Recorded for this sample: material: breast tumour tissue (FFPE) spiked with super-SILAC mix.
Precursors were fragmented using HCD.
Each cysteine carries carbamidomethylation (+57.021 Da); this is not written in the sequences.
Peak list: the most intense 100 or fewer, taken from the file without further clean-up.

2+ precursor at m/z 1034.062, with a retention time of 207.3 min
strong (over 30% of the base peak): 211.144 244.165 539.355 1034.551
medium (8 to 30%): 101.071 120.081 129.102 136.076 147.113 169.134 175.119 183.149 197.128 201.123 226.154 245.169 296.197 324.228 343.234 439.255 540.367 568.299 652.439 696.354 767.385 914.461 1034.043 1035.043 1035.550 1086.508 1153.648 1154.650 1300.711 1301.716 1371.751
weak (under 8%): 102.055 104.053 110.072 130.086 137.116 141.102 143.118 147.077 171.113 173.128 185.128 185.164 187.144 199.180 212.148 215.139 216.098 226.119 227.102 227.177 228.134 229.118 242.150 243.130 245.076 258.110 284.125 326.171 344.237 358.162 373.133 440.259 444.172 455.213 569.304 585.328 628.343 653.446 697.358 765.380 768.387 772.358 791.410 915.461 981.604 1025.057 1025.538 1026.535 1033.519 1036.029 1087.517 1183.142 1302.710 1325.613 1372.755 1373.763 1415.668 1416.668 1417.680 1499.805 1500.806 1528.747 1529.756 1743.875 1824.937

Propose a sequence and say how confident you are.
* PLLDEQAFGDLTDLPVVPK (99%)

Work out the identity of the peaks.
mz,ion
101.071,imm Q
102.055,imm E
120.081,imm F
129.102,y1-18
130.086,y1-17
147.113,y1
169.134,PV-28 internal
183.149,a2
187.144,LT-28 internal
197.128,PV internal
199.180,LL-28 internal
201.123,LD-28 internal
211.144,b2
212.148,b2 isotope
215.139,LT internal
226.154,y2-18
227.177,LL internal
229.118,LD internal
244.165,y2
245.076,DE internal
245.169,y2 isotope
258.110,EQ internal
296.197,PVV internal
324.228,b3
326.171,DLP internal
343.234,y3
344.237,y3 isotope
358.162,LDE internal
373.133,DEQ internal
439.255,b4
440.259,b4 isotope
444.172,DEQA internal
539.355,y5
568.299,b5
569.304,b5 isotope
652.439,y6
653.446,y6 isotope
696.354,b6
697.358,b6 isotope
767.385,b7
768.387,b7 isotope
914.461,b8
915.461,b8 isotope
981.604,y9
1025.057,precursor-18^2+
1025.538,precursor-17^2+
1086.508,b10
1087.517,b10 isotope
1153.648,y11
1154.650,y11 isotope
1300.711,y12
1301.716,y12 isotope
1302.710,y12 2nd isotope
1371.751,y13
1372.755,y13 isotope
1373.763,y13 2nd isotope
1415.668,b13
1416.668,b13 isotope
1417.680,b13 2nd isotope
1499.805,y14
1500.806,y14 isotope
1528.747,b14
1529.756,b14 isotope
1743.875,y16

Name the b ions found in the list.
b2, b3, b4, b5, b6, b7, b8, b10, b13 and b14.

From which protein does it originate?
Cdc42 effector protein 4 (CDC42EP4, Q9H3Q1), residues 177 to 195.

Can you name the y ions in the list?
y1, y2, y3, y5, y6, y9, y11, y12, y13, y14 and y16.

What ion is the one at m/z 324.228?
The ion at m/z 324.228 is b3, corresponding to the first 3 residues (PLL), charge 1+.